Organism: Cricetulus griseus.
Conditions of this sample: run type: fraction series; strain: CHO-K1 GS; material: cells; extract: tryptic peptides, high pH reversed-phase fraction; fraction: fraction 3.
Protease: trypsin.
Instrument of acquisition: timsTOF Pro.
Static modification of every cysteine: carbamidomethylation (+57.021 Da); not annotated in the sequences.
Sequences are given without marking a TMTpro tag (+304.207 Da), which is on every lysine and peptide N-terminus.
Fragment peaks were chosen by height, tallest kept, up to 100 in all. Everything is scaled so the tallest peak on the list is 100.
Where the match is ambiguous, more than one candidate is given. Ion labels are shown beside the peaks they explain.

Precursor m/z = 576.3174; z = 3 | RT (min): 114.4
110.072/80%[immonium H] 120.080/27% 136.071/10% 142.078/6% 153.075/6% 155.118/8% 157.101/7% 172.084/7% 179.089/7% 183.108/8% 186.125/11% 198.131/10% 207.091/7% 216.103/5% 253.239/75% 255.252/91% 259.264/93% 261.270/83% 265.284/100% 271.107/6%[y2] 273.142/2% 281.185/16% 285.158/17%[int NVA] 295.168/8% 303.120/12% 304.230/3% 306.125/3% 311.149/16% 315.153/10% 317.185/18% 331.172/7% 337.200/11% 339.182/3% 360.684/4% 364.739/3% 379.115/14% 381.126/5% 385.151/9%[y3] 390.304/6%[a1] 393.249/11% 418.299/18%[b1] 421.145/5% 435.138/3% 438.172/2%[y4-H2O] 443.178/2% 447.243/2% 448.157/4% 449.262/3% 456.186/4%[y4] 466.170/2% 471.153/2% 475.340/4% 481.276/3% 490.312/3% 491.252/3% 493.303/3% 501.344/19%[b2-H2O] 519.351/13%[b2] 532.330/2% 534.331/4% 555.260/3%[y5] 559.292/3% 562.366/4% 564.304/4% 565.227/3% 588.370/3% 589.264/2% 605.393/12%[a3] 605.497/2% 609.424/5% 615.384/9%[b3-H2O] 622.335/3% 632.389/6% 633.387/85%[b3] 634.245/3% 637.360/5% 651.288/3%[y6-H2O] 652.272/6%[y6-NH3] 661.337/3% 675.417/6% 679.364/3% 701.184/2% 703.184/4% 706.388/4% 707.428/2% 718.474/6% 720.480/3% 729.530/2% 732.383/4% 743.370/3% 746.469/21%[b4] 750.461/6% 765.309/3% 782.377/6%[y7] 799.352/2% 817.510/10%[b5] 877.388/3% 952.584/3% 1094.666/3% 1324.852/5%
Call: ITNLAQLNVANHD
Conf.: confident
PTMs: only the fixed ones
Calculated mass: 1725.9334 Da
Matched intensity: 28%
Bond coverage: 10 of 12
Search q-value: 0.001
Termini: one end was not made by the enzyme
Order not shown by the fragments: L7-N8, H12-D13